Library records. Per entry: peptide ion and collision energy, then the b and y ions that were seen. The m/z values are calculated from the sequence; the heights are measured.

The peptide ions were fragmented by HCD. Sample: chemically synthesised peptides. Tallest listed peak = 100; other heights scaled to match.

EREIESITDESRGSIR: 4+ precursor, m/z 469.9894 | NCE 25
175.119 (1) <y1>
329.164 (2) <b5^2>
338.198 (4) <y6^2>
340.840 (5) <y9^3>
372.680 (2) <b6^2>
378.535 (1) <y10^3>
402.720 (7) <y7^2>
415.194 (3) <b3>
460.233 (17) <y8^2>
479.746 (1) <b8^2>
510.757 (100) <y9^2>
528.278 (9) <b4>
567.299 (14) <y10^2>
610.815 (38) <y11^2>
657.320 (9) <b5>
675.336 (4) <y12^2>
744.352 (15) <b6>
857.436 (2) <b7>

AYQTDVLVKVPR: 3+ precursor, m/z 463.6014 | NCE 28
175.119 (1) <y1>
235.108 (22) <b2>
250.171 (1) <y4^2>
272.172 (11) <y2>
299.705 (3) <y5^2>
356.247 (11) <y6^2>
363.166 (3) <b3>
371.240 (14) <y3>
405.782 (18) <y7^2>
463.295 (15) <y8^2>
499.335 (31) <y4>
513.819 (78) <y9^2>
577.848 (100) <y10^2>
598.404 (29) <y5>
659.380 (14) <y11^2>
711.488 (21) <y6>
791.393 (1) <b7>
810.556 (7) <y7>
925.583 (10) <y8>
1026.631 (4) <y9>

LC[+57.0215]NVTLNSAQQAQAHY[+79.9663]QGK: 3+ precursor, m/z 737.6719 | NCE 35
147.113 (10) <y1>
204.134 (27) <y2>
274.122 (100) <b2>
332.193 (13) <y3>
388.165 (45) <b3>
487.233 (14) <b4>
491.711 (5) <y8^2>
575.223 (51) <y4>
655.288 (13) <y11^2>
698.804 (18) <y12^2>
712.281 (59) <y5>
755.825 (28) <y13^2>
783.319 (53) <y6>
812.367 (19) <y14^2>
862.891 (28) <y15^2>
911.377 (4) <y7>
912.425 (10) <y16^2>
982.414 (62) <y8>
1309.568 (14) <y11>
1396.600 (14) <y12>
1510.643 (8) <y13>

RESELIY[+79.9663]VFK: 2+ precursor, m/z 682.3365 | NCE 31
147.113 (71) <y1>
286.151 (17) <b2>
294.181 (100) <y2>
364.701 (2) <b6^2>
373.183 (5) <b3>
393.250 (22) <y3>
486.215 (56) <b7^2>
502.226 (24) <b4>
535.750 (3) <b8^2>
615.310 (35) <b5>
636.279 (32) <y4>
728.394 (98) <b6>
749.363 (9) <y5>
862.447 (8) <y6>
971.423 (89) <b7>
991.490 (2) <y7>
1070.492 (90) <b8>
1078.522 (7) <y8>
1207.565 (3) <y9>
1217.560 (59) <b9>

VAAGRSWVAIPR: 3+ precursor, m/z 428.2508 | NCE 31
171.113 (13) <b2>
175.119 (10) <y1>
242.150 (1) <b3>
272.172 (9) <y2>
385.256 (2) <y3>
456.293 (13) <y4>
521.301 (8) <y9^2>
555.361 (5) <y5>
556.820 (92) <y10^2>
592.338 (100) <y11^2>
728.384 (5) <b7>
741.441 (3) <y6>
828.473 (3) <y7>

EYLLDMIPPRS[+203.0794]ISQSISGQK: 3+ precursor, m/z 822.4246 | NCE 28
147.113 (1) <y1>
293.113 (29) <b2>
332.193 (3) <y3>
406.197 (17) <b3>
419.225 (7) <y4>
519.281 (2) <b4>
532.309 (1) <y5>
619.341 (2) <y6>
634.308 (4) <b5>
745.894 (4) <y12^2>
765.349 (10) <b6>
794.420 (100) <y13^2>
834.432 (4) <y8>
850.963 (17) <y14^2>
878.433 (4) <b7>
916.483 (12) <y15^2>
973.996 (34) <y16^2>
975.486 (4) <b8>
1030.538 (26) <y17^2>
1087.080 (12) <y18^2>
1587.834 (1) <y13>

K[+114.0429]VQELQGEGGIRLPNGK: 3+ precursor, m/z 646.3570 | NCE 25
147.113 (8) <y1>
204.134 (2) <y2>
342.214 (24) <b2>
415.230 (4) <y4>
427.764 (2) <y8^2>
456.275 (9) <y9^2>
470.272 (10) <b3>
520.796 (2) <y10^2>
528.314 (3) <y5>
549.307 (11) <y11^2>
599.315 (7) <b4>
613.336 (15) <y12^2>
669.878 (21) <y13^2>
684.415 (3) <y6>
705.378 (1) <b12^2>
712.399 (6) <b5>
734.399 (26) <y14^2>
761.920 (3) <b13^2>
798.429 (100) <y15^2>
840.457 (4) <b6>
847.963 (15) <y16^2>
867.468 (4) <b15^2>
895.979 (3) <b16^2>
897.479 (2) <b7>
911.542 (6) <y9>
1026.521 (2) <b8>
1097.606 (6) <y11>
1225.665 (2) <y12>

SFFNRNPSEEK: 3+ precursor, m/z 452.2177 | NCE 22
235.108 (10) <b2>
276.155 (2) <y2>
295.145 (5) <y5^2>
487.239 (9) <y8^2>
492.230 (1) <y4>
560.773 (100) <y9^2>
589.283 (6) <y5>
634.307 (5) <y10^2>
766.363 (2) <b6>

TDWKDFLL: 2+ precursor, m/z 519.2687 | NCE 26
132.102 (98) <y1>
217.082 (66) <b2>
245.186 (19) <y2>
453.721 (21) <b7^2>
635.376 (29) <y5>
793.352 (100) <b6>
821.456 (99) <y6>
906.436 (72) <b7>
936.483 (17) <y7>

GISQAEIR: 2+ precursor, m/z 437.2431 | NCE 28
171.113 (21) <b2>
175.119 (7) <y1>
258.145 (4) <b3>
288.203 (7) <y2>
308.674 (2) <y5^2>
352.190 (10) <y6^2>
417.246 (13) <y3>
488.283 (55) <y4>
616.341 (15) <y5>
703.373 (100) <y6>